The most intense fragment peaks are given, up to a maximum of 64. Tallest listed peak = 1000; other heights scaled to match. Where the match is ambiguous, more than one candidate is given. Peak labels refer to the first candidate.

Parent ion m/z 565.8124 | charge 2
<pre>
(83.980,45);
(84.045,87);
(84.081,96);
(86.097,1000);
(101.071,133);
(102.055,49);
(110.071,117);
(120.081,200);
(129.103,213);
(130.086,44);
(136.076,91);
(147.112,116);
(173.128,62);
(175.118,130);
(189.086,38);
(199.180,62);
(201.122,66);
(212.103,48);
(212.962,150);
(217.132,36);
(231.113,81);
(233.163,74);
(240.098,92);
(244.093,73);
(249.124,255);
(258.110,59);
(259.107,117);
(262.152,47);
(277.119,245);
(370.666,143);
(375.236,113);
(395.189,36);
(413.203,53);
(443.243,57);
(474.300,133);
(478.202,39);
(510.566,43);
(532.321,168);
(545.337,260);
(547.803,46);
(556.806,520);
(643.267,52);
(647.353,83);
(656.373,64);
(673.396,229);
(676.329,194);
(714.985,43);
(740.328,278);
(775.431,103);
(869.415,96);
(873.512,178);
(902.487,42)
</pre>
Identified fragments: y1 at 175.118; y2 at 262.152; y3 at 375.236; y4 at 474.300; y5 at 545.337; y6 at 673.396; y8 at 873.512; b2 at 258.110; y6-NH3 at 656.373; b2-H2O at 240.098; a1 at 101.071; precursor-H2O++ at 556.806; int SL-CO at 173.128; int SL at 201.122; imm(E-H2O) at 84.045; imm(L/I) at 86.097; imm(E) at 102.055
Ranked matches:
1. QESLQAVLSR - 99%
Modified residues: none; Molecular formula: C47H83N15O17; Theoretical neutral mass: 1129.6091 Da; Mass error: +1.0 ppm; Backbone bonds with an ion: 7 of 9; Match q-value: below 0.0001; From protein: Microtubule actin crosslinking factor 1 (MACF1, A0AAA9T0L5); Position in protein: 4454-4463; Organism: Bos taurus; Order not fixed by the main ion series: Q1-E2, S3-L4

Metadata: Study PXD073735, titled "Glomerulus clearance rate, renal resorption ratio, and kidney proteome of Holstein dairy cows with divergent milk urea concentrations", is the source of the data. Organism: Bos taurus. Conditions of this sample: strain: German Holstein; material: kidney cortex and medulla; medium: total mixed ration, 15% crude protein. The digest was prepared with trypsin. What were the spectra measured on? Q Exactive HF.